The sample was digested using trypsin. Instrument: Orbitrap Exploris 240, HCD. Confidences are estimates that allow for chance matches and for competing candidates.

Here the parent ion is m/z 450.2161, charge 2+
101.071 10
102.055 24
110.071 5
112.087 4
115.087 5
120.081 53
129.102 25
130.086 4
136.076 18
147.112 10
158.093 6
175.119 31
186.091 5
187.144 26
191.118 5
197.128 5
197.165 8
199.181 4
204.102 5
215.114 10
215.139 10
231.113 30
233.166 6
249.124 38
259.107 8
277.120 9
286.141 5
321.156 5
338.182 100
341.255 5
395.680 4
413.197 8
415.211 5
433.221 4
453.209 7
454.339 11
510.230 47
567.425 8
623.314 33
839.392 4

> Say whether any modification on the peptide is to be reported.
Negative.

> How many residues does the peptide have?
The peptide has 7 residues.

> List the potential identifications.
EFLGDYR
Probability: 0.99

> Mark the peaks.
338.182,y2
120.081,immonium F
510.230,y4
249.124,a2
623.314,y5
175.119,y1
102.055,a1
136.076,immonium Y
277.120,b2
259.107,b2-H2O
453.209,y3
158.093,y1-NH3
321.156,y2-NH3
286.141,int. LGD
112.087,immonium R-NH3

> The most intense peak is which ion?
Ion: y2. m/z: 338.182. Corresponds to the last 2 residues (YR), charge 1+.